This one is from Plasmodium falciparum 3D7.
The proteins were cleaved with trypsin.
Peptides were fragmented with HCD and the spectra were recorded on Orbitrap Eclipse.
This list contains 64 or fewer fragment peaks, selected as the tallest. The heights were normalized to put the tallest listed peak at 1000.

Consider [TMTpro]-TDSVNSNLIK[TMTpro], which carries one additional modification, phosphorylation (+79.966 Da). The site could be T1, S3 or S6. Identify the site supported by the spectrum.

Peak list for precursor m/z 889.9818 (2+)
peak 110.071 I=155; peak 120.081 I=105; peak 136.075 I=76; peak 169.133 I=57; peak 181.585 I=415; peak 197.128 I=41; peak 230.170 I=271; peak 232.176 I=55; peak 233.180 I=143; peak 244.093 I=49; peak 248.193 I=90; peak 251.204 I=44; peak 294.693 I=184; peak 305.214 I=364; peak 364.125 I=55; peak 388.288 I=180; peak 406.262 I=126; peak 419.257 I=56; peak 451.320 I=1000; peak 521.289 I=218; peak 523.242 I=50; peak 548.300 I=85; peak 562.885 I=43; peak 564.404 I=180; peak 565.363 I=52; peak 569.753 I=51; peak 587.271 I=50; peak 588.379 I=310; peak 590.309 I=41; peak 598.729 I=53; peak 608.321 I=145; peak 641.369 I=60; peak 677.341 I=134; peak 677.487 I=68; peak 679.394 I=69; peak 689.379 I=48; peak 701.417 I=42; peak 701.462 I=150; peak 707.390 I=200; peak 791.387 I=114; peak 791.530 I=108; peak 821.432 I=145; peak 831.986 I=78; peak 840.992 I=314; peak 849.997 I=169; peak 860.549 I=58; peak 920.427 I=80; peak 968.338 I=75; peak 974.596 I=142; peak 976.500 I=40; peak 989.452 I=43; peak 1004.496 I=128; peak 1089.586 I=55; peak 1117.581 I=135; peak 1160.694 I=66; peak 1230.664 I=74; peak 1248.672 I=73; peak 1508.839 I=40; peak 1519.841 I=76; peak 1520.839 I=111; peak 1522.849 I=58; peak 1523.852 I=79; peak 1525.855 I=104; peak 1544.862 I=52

Modification at S6 explains b3 at 608.321, b4 at 707.390 and b5 at 821.432; modification at S3 does not. For b2 at 521.289, b3 at 608.321 and b4 at 707.390, S6 gives a match and placement on T1 gives none. The site is S6, and the peptide is written [TMTpro]-TDSVNS[Phospho]NLIK[TMTpro].

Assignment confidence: near certain, 99%
Annotation:
ion	m/z
whole tag	305.214
b1	406.262
y1	451.320
b2	521.289
y2	564.404
b3-18	590.309
b3	608.321
y3	677.487
a4	679.394
b4-18	689.379
b4	707.390
y4	791.530
b5	821.432
prec-98^2	840.992
y5-98	860.549
y6-98	974.596
b7-98	1004.496
b8-98	1117.581
y8-98	1160.694
b9-98	1230.664